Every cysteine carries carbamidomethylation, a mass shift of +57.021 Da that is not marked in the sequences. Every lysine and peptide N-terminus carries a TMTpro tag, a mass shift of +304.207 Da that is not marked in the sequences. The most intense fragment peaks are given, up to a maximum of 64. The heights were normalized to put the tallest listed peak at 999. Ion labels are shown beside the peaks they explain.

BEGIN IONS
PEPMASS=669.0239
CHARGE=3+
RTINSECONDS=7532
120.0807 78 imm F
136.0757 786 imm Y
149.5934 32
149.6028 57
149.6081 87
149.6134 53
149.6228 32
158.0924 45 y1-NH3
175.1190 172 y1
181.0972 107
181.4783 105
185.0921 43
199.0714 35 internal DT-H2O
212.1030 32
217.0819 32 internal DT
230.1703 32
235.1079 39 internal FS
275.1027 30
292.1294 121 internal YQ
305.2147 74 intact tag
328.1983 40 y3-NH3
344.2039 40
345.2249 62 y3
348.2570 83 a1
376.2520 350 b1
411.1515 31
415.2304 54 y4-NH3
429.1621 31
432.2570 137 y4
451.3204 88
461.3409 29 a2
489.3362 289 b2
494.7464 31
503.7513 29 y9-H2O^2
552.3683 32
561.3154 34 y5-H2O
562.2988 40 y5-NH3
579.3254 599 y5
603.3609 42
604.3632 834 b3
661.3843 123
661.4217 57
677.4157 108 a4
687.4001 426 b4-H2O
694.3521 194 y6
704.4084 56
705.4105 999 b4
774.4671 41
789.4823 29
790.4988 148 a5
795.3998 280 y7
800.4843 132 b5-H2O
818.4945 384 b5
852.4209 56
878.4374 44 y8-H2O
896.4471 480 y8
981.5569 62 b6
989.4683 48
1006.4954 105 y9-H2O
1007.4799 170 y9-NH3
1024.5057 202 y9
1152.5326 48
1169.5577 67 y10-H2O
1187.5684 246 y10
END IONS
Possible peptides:
- AIDTIYQTTDFSGIR (confidence 0.99)
Modified residues: only the fixed ones
Precursor error: +0.5 ppm
Explained intensity: 85%
Backbone bonds with an ion: 13 of 14
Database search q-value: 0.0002
Residues the ladder does not order: G13-I14

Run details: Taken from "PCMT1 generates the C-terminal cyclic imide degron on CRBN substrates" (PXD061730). Species listed for the study: Homo sapiens and Mus musculus. Conditions of this sample: run type: fraction series; material: hippocampus; tmt channels: wild type and Crbn knockout mice (4 each); fraction: 10. Protease used: trypsin. Instrument = Orbitrap Eclipse; fragmentation = HCD.